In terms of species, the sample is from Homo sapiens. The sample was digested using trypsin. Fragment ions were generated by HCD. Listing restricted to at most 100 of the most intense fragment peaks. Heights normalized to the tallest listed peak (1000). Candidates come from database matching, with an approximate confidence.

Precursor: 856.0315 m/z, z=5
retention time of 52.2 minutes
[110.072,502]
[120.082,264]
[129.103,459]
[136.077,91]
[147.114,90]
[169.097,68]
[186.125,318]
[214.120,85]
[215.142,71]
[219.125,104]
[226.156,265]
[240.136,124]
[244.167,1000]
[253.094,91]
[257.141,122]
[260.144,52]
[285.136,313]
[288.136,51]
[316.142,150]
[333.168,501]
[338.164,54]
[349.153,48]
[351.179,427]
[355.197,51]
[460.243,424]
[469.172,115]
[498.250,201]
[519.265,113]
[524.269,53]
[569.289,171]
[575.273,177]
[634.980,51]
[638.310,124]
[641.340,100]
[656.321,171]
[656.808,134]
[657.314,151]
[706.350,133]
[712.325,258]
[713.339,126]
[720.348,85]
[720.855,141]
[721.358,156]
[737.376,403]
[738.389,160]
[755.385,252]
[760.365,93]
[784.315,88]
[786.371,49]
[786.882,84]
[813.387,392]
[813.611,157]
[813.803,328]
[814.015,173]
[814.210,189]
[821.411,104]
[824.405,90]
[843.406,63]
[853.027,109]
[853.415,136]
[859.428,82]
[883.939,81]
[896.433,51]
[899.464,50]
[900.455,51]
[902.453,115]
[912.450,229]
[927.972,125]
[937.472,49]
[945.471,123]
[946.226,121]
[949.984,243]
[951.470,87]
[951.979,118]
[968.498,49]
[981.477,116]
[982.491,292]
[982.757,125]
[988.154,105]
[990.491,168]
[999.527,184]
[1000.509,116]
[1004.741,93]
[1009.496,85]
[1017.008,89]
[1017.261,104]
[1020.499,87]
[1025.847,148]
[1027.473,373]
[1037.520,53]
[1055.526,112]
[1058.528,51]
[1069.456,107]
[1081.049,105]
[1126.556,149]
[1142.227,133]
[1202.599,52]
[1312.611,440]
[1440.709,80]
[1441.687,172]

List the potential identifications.
NVHFASVVNSFIEKENYHYVTILMKGEVDVTHDSEPK (prob. 99%)

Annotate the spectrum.
110.072 is imm(H); 120.082 is imm(F); 129.103 is y1-H2O; 136.077 is imm(Y); 147.114 is y1; 186.125 is a2; 214.120 is b2; 215.142 is internal TI; 226.156 is y2-H2O; 244.167 is y2; 253.094 is internal HD; 257.141 is internal HF-CO; 260.144 is internal MK; 285.136 is internal HF; 288.136 is y5^2; 333.168 is b3-H2O; 349.153 is internal NSF; 351.179 is b3; 355.197 is y3-H2O; 460.243 is y4; 469.172 is internal HDSE; 498.250 is b4; 519.265 is b10-H2O^2; 569.289 is b5; 575.273 is y5; 638.310 is b6-H2O; 656.321 is b6; 656.808 is y12^2; 657.314 is y12^2+i; 712.325 is y6; 720.855 is y13^2; 721.358 is y13^2+i; 737.376 is b7-H2O; 755.385 is b7; 760.365 is b19^3; 786.371 is y14^2; 813.387 is y7; 899.464 is y16^2; 902.453 is b23^3; 912.450 is y8; 949.984 is y17^2; 951.470 is b9-NH3; 968.498 is b9; 981.477 is b17-NH3^2; 999.527 is y18^2; 1027.473 is y9; 1037.520 is b10-H2O; 1055.526 is b10; 1058.528 is b18^2; 1081.049 is y19^2; 1126.556 is y10; 1202.599 is b11; 1312.611 is y12; 1440.709 is y13

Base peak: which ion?
Peak at m/z 244.167, assigned y2: the last 2 residues (PK), charge 1+.

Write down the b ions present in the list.
b2, b3, b4, b5, b6, b7, b9, b10, b11, b18, b19 and b23.